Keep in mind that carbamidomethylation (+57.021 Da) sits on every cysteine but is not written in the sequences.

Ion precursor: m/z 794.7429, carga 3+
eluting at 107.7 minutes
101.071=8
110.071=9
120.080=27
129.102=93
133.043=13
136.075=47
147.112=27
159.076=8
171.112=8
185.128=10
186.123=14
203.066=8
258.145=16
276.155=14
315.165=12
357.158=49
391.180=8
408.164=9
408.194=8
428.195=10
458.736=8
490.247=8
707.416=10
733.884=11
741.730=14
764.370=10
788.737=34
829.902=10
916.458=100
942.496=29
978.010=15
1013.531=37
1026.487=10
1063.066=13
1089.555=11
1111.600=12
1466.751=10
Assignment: CPVAAIRPAMVDGKPSLEVDEK
How sure: probable, 90%
Modifications: only the fixed ones
Chemical formula: C102H172N28O33S2
Precursor error: -0.6 ppm
Share of listed intensity explained: 73%
Bonds covered: 10 of 21
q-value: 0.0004
Neutral mass: 2381.207 Da
Residues whose order the peaks leave open: I6-K14, P15-E18
Explained peaks: y1-H2O+ (129.102), a1+ (133.043), y1+ (147.112), VA internal (171.112), AI internal (185.128), GK internal (186.123), y2-H2O+ (258.145), y2+ (276.155), b3+ (357.158), y3+ (391.180), b4+ (428.195), y8++ (458.736), y4+ (490.247), b14++ (733.884), precursor-H2O+++ (788.737), y8+ (916.458), y17++ (942.496), y18++ (978.010), y19++ (1013.531), y20++ (1063.066), y21++ (1111.600), b14+ (1466.751)

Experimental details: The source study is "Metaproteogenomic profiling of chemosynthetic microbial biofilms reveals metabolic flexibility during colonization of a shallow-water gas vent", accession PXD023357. Sample conditions: organism: microbial mat metagenome (Epsilon- and Gammaproteobacteria); material: filamentous microbial biofilm; setting: shallow-water marine gas vent, about 3 m depth; extract: total protein, Laemmli buffer and urea, in-gel trypsin digest; method: label-free nanoLC-MS/MS, C18, Q Exactive HF, data-dependent acquisition. The digestion used trypsin.